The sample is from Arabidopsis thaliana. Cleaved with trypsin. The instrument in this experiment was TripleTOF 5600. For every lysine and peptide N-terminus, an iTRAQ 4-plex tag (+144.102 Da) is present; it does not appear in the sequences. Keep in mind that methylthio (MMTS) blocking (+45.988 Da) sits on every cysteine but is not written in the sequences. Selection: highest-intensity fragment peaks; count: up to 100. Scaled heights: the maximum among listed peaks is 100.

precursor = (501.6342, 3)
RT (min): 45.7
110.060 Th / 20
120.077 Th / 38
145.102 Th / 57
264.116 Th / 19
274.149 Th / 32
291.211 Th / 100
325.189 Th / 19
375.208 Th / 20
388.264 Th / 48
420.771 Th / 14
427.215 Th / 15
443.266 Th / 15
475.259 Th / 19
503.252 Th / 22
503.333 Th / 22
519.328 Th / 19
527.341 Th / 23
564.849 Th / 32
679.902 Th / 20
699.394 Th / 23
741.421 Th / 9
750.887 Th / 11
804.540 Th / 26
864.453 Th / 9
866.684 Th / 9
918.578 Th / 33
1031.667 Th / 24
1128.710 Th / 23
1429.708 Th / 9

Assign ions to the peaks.
291.211 -> y1, 388.264 -> y2, 918.578 -> y6, 1031.667 -> y7, 1128.710 -> y8, 564.849 -> y8(2+), 274.149 -> b1, 527.341 -> y3-NH3, 120.077 -> immonium F

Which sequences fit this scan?
* ETPLNLFRPK, 0.99

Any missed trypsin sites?
Missed cleavages: none.

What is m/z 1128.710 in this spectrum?
The peak at m/z 1128.710 is y8: the last 8 residues (PLNLFRPK), charge 1+.

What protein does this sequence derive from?
Ferredoxin--NADP reductase, root isozyme 1, chloroplastic (RFNR1, Q9M0V6), residues 84 to 93; it is shared, with other genes numbering 2.